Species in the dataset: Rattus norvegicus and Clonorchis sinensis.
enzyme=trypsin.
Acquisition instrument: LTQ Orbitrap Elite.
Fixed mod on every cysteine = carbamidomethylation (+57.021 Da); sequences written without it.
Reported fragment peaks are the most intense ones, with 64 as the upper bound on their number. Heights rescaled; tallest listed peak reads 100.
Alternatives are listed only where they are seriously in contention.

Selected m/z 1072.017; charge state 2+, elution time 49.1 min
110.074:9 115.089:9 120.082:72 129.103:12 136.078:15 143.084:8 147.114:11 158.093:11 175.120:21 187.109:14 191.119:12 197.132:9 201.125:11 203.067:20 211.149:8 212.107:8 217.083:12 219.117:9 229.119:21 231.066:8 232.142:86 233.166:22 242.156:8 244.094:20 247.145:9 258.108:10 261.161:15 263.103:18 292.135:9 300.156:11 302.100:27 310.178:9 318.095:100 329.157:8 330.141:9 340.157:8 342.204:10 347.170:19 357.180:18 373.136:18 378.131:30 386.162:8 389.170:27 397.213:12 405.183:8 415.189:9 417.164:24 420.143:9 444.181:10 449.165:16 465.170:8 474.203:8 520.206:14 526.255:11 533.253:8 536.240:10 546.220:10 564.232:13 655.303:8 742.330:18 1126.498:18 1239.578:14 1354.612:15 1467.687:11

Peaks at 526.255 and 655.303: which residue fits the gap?
Gap of 129.048 observed, consistent with residue mass 129.043 for glutamate (E).

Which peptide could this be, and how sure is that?
1. AAFDDAIVELDQLSEESYK	confident, 99%

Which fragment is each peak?
120.08 = immonium F; 742.33 = y6; 136.08 = immonium Y; 520.21 = b5; 129.10 = y1-H2O; 397.21 = y3; 147.11 = y1; 526.26 = y4; 310.18 = y2; 115.09 = a2; 143.08 = b2; 655.30 = y5; 405.18 = b4

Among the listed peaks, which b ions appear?
b2, b4 and b5.

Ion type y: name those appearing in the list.
y1, y2, y3, y4, y5 and y6.